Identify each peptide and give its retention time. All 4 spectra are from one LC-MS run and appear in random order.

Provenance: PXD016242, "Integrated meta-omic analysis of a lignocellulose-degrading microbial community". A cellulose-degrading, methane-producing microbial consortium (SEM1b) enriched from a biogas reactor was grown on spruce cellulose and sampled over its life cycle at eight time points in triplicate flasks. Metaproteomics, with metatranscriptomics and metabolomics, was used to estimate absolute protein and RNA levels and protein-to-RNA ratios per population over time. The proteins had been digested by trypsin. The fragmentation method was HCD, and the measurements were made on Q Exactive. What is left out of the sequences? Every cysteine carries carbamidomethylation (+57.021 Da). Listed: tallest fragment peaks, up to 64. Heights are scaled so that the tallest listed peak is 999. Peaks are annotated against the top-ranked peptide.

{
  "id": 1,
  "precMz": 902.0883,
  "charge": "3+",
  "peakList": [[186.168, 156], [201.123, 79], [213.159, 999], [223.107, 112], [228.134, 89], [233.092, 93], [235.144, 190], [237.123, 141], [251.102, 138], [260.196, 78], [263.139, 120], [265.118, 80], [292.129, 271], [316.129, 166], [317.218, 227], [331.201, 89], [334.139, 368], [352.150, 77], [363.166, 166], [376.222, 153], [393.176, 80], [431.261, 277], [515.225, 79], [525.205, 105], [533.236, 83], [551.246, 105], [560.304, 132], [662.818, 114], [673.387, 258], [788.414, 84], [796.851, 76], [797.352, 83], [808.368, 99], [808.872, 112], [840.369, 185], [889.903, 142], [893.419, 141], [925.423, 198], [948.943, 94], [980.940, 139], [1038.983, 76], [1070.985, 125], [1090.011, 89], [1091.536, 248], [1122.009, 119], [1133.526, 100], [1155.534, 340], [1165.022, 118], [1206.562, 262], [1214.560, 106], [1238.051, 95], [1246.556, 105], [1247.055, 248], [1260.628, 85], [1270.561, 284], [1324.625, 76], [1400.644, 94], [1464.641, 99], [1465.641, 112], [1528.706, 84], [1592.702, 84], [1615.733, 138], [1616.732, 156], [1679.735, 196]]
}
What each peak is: 260.196 y2 +LK, 317.218 y3 +G, 431.261 y4 +N, 560.304 y5 +E, 673.387 y6 +L, 788.414 y7 +D, 1155.534 y10 +GYM(+15.99), 1270.561 y11 +N(+0.98), 1464.641 y13 +GH, 1592.702 y15 +GA, 796.851 y15(2+), 1679.735 y16 +S, 840.369 y16(2+), 889.903 y17(2+) +V, 925.423 y18(2+) +A, 1070.985 y20(2+) +YQ, 1165.022 y22(2+) +ST, 1246.556 y23(2+) +Y, 213.159 b2 +IV, 376.222 b3 +Y, 1091.536 y10-CH4SO, 1206.562 y11-CH4SO, 1400.644 y13-CH4SO, 1528.706 y15-CH4SO, 1615.733 y16-CH4SO, 808.368 y16-CH4SO(2+), 893.419 y18-CH4SO(2+), 980.940 y19-NH3(2+), 1038.983 y20-CH4SO(2+), 1214.560 y23-CH4SO(2+), 1238.051 y23-NH3(2+), 223.107 internal-YS-CO, 233.092 internal-YS-H2O, 235.144 internal-VY-CO, 237.123 internal-TY-CO, 251.102 internal-YS, 263.139 internal-VY, 265.118 internal-TY, 292.129 internal-YQ, 334.139 internal-YST-H2O, 352.150 internal-YST, 363.166 internal-YQA, 393.176 internal-TYQ, 797.352 y15(2+) M+1, 808.872 y16-CH4SO(2+) M+1, 1247.055 y23(2+) M+1, 1465.641 y13 M+1, 1616.732 y16-CH4SO M+1
Top candidate: IVYSTYQAVSGAGHN(+0.98)GYM(+15.99)DLENGLK - 99%
Retention time: 29.4 min

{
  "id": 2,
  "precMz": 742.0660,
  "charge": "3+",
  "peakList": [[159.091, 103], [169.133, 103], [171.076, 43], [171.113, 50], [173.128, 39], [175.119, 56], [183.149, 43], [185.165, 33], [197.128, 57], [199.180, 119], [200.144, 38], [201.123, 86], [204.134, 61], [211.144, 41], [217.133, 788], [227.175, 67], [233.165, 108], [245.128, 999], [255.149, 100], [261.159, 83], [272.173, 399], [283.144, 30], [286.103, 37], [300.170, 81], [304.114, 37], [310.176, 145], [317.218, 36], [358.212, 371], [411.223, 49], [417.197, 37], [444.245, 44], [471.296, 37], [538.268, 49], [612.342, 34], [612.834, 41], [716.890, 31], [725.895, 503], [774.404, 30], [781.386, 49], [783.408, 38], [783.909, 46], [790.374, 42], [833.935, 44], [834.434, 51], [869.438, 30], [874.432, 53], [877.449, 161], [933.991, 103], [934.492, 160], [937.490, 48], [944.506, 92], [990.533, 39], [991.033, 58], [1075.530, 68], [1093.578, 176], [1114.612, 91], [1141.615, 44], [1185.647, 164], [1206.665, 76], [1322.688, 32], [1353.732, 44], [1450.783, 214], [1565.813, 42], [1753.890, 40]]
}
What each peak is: 310.176 y2 +YK, 411.223 y3 +T, 781.386 y6 +PSW, 937.490 y7 +R, 1093.578 y9 +GV, 1206.665 y10 +L, 1353.732 y11 +F, 1450.783 y12 +P, 725.895 y12(2+), 1565.813 y13 +D, 783.408 y13(2+), 833.935 y14(2+) +T, 1753.890 y15 +S, 877.449 y15(2+), 933.991 y16(2+) +I, 990.533 y17(2+) +I, 245.128 b2 +PF, 358.212 b3 +I, 471.296 b4 +I, 774.404 b7 +STD, 716.890 y12-H2O(2+), 217.133 a2, 171.113 internal-LG, 173.128 internal-IS-CO, 199.180 internal-II-CO, 201.123 internal-IS, 227.175 internal-II, 233.165 internal-FI-CO, 261.159 internal-FI, 286.103 internal-STD-H2O, 304.114 internal-STD, 417.197 internal-ISTD, 159.091 imm. W, 783.909 y13(2+) M+1, 834.434 y14(2+) M+1, 934.492 y16(2+) M+1, 991.033 y17(2+) M+1
Top candidate: PFIISTDPFLGVRPSWTYK - 99%
Retention time: 47.4 min

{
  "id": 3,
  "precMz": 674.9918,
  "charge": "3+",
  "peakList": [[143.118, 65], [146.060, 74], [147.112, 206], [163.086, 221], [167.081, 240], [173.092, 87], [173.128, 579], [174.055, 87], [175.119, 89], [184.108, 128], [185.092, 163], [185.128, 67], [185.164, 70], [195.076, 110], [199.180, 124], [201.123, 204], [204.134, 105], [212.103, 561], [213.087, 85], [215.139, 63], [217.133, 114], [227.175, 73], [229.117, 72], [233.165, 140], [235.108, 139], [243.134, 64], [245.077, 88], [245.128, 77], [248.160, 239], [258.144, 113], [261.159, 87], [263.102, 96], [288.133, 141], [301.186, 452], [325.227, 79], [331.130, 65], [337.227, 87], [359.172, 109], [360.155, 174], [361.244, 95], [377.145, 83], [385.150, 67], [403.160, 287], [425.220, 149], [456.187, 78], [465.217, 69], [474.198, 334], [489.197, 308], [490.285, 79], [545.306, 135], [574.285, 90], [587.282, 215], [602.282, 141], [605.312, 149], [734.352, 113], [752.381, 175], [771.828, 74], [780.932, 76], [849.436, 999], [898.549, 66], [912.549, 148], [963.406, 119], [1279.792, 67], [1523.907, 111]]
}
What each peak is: 147.112 y1 +K, 248.160 y2 +T, 361.244 y3 +I, 490.285 y4 +E, 605.312 y5 +D, 752.381 y6 +F, 849.436 y7 +P, 425.220 y7(2+), 213.087 b2 +DP, 403.160 b3 +W(+3.99), 474.198 b4 +A, 587.282 b5 +L, 734.352 b6 +F, 195.076 b2-H2O, 385.150 b3-H2O, 456.187 b4-H2O, 185.092 a2, 359.172 internal-PW(+3.99)A, 360.155 internal-PFD, 377.145 internal-FDN, 489.197 internal-PFDE, 602.282 internal-PFDEI
Top candidate: DPW(+3.99)ALFDNPNPFDEITK - 90%
Retention time: 62.3 min

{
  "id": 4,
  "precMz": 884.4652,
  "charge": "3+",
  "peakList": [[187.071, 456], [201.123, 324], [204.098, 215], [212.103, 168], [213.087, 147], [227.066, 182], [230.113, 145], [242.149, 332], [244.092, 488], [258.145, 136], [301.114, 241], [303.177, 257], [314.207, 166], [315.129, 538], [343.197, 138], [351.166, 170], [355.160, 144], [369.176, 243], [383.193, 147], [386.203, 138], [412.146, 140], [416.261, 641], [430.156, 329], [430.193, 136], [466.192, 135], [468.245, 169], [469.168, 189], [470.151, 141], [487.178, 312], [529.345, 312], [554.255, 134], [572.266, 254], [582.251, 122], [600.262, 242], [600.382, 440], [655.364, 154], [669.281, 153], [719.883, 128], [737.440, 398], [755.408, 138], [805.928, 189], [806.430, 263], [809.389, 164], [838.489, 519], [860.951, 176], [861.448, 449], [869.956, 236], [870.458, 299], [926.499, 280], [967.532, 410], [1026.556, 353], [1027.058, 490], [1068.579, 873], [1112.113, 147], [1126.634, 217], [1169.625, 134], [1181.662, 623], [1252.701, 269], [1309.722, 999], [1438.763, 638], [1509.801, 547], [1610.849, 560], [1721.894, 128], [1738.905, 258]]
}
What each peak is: 303.177 y2 +QR, 416.261 y3 +L, 529.345 y4 +I, 600.382 y5 +A, 737.440 y6 +H, 838.489 y7 +T, 967.532 y8 +E, 1068.579 y9 +T, 1181.662 y10 +L, 1252.701 y11 +A, 1309.722 y12 +G, 655.364 y12(2+), 1438.763 y13 +E, 719.883 y13(2+), 1509.801 y14 +A, 755.408 y14(2+), 1610.849 y15 +T, 805.928 y15(2+), 1738.905 y16 +Q, 869.956 y16(2+), 926.499 y17(2+) +I, 1026.556 y19(2+) +SL, 187.071 b2 +N(+0.98)A, 315.129 b3 +Q, 430.156 b4 +D, 487.178 b5 +G, 600.262 b6 +I, 1721.894 y16-NH3, 860.951 y16-H2O(2+), 861.448 y16-NH3(2+), 412.146 b4-H2O, 469.168 b5-H2O, 470.151 b5-NH3, 582.251 b6-H2O, 669.281 b7-H2O, 572.266 a6, 201.123 internal-IS, 212.103 internal-QT-H2O, 230.113 internal-QT, 242.149 internal-IQ, 244.092 internal-QD, 258.145 internal-GIS, 301.114 internal-QDG, 314.207 internal-ISL, 343.197 internal-IQT, 430.193 internal-QTAE, 806.430 y15(2+) M+1, 870.458 y16(2+) M+1, 1027.058 y19(2+) M+1
Top candidate: N(+0.98)AQDGISLIQTAEGALTETHAILQR - 95%
Retention time: 62.0 min